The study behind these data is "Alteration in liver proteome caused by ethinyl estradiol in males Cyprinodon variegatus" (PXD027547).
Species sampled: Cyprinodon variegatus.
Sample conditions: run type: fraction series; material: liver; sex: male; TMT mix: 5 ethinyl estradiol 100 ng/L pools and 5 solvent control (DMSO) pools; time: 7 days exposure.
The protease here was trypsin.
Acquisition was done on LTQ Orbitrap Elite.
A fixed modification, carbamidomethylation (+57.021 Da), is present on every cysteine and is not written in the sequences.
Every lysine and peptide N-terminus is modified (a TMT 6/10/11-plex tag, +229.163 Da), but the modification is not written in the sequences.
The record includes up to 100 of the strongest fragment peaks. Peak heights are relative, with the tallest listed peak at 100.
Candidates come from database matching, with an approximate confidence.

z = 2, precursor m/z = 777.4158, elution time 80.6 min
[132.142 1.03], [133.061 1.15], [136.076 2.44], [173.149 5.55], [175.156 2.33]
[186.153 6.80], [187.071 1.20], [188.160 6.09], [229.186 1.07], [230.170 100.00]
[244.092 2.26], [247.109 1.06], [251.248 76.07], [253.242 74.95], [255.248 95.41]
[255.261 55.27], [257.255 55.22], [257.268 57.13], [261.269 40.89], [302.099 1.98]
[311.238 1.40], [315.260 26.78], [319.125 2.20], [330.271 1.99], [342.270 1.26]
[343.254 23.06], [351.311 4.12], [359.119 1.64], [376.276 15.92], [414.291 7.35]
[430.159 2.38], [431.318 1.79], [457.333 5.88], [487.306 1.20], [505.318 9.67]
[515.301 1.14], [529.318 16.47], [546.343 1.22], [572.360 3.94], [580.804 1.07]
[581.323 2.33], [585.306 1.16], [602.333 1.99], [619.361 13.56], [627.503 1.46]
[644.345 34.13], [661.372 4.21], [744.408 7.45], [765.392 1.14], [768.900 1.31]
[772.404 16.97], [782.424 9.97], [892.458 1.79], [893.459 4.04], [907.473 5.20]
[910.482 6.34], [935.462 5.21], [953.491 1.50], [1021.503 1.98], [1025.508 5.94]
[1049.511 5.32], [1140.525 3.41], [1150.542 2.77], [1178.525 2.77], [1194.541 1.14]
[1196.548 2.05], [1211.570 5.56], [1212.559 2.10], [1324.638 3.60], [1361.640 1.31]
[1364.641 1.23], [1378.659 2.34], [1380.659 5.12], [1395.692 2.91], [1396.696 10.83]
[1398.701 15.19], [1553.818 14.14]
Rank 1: IADDQYNEK
Confidence: 99%
Mods: only the fixed ones | Calculated monoisotopic mass: 1552.8139 Da | Explained intensity: 38% | Bond coverage: 8 of 8 | From protein: Endoplasmin (A0A3Q2FP25) | Organism: Cyprinodon variegatus | Precursor neutral mass: 1552.817 Da | Residues whose order the peaks leave open: none
Peak identities: y1+ = 376.28; y2+ = 505.32; y3+ = 619.36; y4+ = 782.42; y5+ = 910.48; y6+ = 1025.51; y8+ = 1211.57; b1+ = 343.25; b2+ = 414.29; b3+ = 529.32; b4+ = 644.35; b5+ = 772.40; b6+ = 935.46; b7+ = 1049.51; y2-H2O+ = 487.31; y3-NH3+ = 602.33; y4-NH3+ = 765.39; y5-NH3+ = 893.46; y8-NH3+ = 1194.54; a1+ = 315.26; a5+ = 744.41; a6+ = 907.47; precursor-NH3++ = 768.90; precursor+ = 1553.82; int. ADD = 302.10; int. DDQ = 359.12; int. ADDQ = 430.16; imm Y = 136.08; tag ion = 230.17